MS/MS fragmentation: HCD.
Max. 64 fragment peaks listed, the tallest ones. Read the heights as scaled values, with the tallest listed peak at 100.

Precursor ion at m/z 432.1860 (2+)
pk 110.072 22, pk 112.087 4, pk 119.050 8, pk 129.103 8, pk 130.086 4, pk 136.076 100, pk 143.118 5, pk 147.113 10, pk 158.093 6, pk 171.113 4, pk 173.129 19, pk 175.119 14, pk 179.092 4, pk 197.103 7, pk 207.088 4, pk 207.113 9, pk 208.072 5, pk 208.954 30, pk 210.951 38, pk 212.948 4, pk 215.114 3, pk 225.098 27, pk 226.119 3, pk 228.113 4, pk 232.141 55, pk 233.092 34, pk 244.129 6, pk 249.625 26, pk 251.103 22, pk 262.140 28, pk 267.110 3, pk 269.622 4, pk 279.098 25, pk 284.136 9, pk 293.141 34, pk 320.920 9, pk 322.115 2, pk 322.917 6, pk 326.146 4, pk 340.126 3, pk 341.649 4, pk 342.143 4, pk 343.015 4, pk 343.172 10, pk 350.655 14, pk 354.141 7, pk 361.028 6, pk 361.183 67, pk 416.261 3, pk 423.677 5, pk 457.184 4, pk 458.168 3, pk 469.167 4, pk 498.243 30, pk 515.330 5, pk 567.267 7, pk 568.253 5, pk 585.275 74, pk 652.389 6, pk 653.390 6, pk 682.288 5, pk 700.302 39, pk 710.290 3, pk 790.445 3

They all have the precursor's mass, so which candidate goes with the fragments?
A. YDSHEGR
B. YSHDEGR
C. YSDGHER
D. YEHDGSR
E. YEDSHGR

Option A.

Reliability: 99%
Peak annotations: 175.119 [y1]; 232.141 [y2]; 361.183 [y3]; 498.243 [y4]; 249.625 [y4 2+]; 585.275 [y5]; 293.141 [y5 2+]; 700.302 [y6]; 350.655 [y6 2+]; 279.098 [b2]; 158.093 [y1-NH3]; 215.114 [y2-NH3]; 343.172 [y3-H2O]; 567.267 [y5-H2O]; 568.253 [y5-NH3]; 284.136 [y5-H2O 2+]; 682.288 [y6-H2O]; 341.649 [y6-H2O 2+]; 342.143 [y6-NH3 2+]; 251.103 [a2]; 423.677 [parent-NH3 2+]; 197.103 [internal SH-CO]; 207.088 [internal SH-H2O]; 225.098 [internal SH]; 267.110 [internal HE]; 322.115 [internal DSH-H2O]; 340.126 [internal DSH]; 354.141 [internal SHE]; 469.167 [internal DSHE]; 110.072 [immonium H]; 112.087 [immonium R-NH3]; 136.076 [immonium Y]